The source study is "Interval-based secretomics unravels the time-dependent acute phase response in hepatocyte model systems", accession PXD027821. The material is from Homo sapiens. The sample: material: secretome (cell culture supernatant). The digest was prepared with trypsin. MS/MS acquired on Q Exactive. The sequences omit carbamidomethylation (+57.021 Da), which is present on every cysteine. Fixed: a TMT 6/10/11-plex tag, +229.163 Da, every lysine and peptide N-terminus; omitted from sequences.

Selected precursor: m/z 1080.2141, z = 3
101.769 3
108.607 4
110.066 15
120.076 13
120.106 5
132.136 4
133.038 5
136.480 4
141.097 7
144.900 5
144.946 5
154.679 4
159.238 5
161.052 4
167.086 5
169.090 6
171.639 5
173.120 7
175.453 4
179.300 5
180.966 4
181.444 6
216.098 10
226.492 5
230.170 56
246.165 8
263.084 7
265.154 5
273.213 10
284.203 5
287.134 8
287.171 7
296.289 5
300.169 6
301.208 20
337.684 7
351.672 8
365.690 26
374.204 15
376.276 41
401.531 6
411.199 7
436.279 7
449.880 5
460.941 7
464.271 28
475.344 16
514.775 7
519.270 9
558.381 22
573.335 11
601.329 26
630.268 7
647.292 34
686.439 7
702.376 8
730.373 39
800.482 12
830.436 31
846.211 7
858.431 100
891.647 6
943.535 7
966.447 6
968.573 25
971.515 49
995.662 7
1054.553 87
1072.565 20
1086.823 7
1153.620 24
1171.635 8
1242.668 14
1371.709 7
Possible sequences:
1. AYHEQLTVAEITNACFEPANQM(ox)VK	0.99
Modified residues: oxidation on M22; Formula: C136[13C]8H226N34[15N]2O44S2; Calculated monoisotopic mass: 3237.6204 Da; Precursor error: +0.0 ppm; Explained intensity: 69%; Bond coverage: 12 of 23; Observed mass: 3237.620 Da
Peak labels: y1 = 376.276; y2 = 475.344; b1 = 301.208; b2 = 464.271; b3 = 601.329; b4 = 730.373; b4(2+) = 365.690; b5 = 858.431; b6 = 971.515; b7 = 1072.565; b8 = 1171.635; b9 = 1242.668; b10 = 1371.709; y3-CH4SO = 558.381; y4-CH4SO = 686.439; y5-CH4SO = 800.482; y7-CH4SO = 968.573; b7-H2O = 1054.553; b8-H2O = 1153.620; a1 = 273.213; a2 = 436.279; a3 = 573.335; a4 = 702.376; a5 = 830.436; internal TN = 216.098; internal TNA = 287.134; internal PANQ = 411.199; intact tag = 230.170